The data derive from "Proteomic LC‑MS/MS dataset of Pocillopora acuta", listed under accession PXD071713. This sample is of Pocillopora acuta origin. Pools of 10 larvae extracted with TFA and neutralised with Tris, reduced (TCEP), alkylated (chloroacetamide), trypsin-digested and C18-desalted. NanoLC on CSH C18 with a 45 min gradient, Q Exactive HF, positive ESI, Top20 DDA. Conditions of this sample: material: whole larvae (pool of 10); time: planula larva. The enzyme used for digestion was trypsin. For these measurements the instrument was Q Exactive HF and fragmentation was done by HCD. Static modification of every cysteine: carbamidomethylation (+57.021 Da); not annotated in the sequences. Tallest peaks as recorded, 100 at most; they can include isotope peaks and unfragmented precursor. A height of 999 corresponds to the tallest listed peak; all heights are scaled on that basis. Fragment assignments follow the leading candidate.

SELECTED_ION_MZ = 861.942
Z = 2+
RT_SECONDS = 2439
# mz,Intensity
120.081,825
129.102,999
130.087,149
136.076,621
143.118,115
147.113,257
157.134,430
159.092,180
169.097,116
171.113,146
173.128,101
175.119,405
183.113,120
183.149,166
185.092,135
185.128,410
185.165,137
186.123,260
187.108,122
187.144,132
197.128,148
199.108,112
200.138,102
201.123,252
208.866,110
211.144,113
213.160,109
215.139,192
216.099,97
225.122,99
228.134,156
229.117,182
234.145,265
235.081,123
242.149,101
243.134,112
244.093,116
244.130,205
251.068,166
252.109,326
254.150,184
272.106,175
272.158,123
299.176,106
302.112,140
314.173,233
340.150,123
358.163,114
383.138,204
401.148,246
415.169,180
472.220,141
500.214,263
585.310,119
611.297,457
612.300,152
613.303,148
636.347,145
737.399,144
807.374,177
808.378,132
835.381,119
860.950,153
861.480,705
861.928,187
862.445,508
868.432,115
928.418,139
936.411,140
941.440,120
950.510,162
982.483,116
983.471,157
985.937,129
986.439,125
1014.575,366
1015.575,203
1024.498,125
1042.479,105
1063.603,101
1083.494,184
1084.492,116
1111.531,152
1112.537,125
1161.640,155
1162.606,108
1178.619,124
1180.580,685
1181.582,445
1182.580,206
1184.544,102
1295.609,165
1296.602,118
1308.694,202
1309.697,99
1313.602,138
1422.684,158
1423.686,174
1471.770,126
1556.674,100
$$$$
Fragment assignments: 120.08 is immonium F, 136.08 is immonium Y, 175.12 is y1, 1014.58 is y9, 252.11 is b2, 1015.58 is y9 iso1, 1308.69 is y11, 415.17 is b3, 1161.64 is y10, 636.35 is y5, 1471.77 is y12, 235.08 is b2-NH3, 1309.70 is y11 iso1
Potential peptides:
1) NHYFFPPLAIYANR 0.90
Modified residues: none; Explained intensity: 19%; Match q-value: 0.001; Source protein: PROP1-like PPR domain-containing protein (PMEA_00026803, A0AAU9XN12); Position in protein: 453-466; Measured neutral mass: 1721.869 Da; Residues whose order the peaks leave open: N1-H2, P6-A9, I10-N13
Likely interfering peptide: AIELDPTNMSFLTNR, charge 2, m/z 861.43; its peaks: 185.13 is b2, 314.17 is b3, 737.40 is y6, 868.43 is y7, 982.48 is y8, 1180.58 is y10, 1295.61 is y11